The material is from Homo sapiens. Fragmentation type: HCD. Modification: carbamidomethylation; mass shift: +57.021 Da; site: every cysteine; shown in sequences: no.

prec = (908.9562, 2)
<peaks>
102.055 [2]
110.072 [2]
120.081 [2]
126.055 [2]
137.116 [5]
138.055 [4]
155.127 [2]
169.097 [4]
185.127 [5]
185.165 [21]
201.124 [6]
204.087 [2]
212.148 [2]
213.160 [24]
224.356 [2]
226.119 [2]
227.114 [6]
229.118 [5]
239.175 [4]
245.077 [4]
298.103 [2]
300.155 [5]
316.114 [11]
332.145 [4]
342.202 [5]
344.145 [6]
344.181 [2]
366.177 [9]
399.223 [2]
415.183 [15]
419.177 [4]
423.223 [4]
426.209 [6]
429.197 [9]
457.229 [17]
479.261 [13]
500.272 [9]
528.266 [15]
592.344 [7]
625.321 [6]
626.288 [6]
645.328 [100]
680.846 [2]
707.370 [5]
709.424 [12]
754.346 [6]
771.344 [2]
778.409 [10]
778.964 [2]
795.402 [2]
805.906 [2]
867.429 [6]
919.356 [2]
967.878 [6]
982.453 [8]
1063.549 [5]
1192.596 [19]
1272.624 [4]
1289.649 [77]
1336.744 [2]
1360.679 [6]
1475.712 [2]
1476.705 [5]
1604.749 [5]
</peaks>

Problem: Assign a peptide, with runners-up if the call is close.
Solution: IVEDAPPIDLQAEAQHA
Confidence: almost certain

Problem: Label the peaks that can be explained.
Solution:
645.328,y12++
1289.649,y12
213.160,b2
185.165,a2
1192.596,y11
457.229,b4
528.266,b5
415.183,internal VEDA
316.114,internal EDA
500.272,a5
982.453,y9
867.429,y8
201.124,internal VE-CO
227.114,y2
1360.679,y13
344.145,internal VED
426.209,y4
626.288,y6
754.346,y7
625.321,b6
342.202,b3
1604.749,y15
229.118,internal VE
1272.624,y12-NH3
169.097,internal AP
423.223,internal PPID
245.077,internal ED
102.055,imm E
1475.712,y14
680.846,y13++
298.103,internal EDA-H2O
110.072,imm H